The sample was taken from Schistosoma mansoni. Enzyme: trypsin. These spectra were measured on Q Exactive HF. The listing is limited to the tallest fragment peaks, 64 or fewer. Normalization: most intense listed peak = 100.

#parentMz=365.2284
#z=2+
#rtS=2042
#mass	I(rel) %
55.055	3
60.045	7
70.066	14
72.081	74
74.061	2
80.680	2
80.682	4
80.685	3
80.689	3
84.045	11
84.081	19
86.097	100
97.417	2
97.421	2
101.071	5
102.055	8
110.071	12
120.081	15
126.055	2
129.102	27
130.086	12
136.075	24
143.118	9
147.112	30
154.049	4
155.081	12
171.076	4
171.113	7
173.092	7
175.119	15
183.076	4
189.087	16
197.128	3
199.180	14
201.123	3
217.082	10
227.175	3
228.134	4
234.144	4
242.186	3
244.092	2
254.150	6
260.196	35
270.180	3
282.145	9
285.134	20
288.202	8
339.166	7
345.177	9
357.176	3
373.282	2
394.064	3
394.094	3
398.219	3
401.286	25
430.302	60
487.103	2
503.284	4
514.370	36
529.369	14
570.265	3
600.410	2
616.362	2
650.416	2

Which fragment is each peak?
y1 147.11, y2 260.20, y3 373.28, y4 430.30, y5 529.37, y6 600.41, b4 357.18, y1-18 129.10, y1-17 130.09, y2-18 242.19, b2-18 183.08, b3-18 282.15, b4-18 339.17, a1 102.06, a2 173.09, internal AV-28 143.12, internal AV 171.11, internal IL-28 199.18, internal IL 227.18, internal AVG 228.13, internal VGI 270.18, imm(V) 72.08, imm(E-18) 84.05, imm(K-17) 84.08, imm(L/I) 86.10

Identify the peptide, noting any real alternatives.
EAVGILK (99%)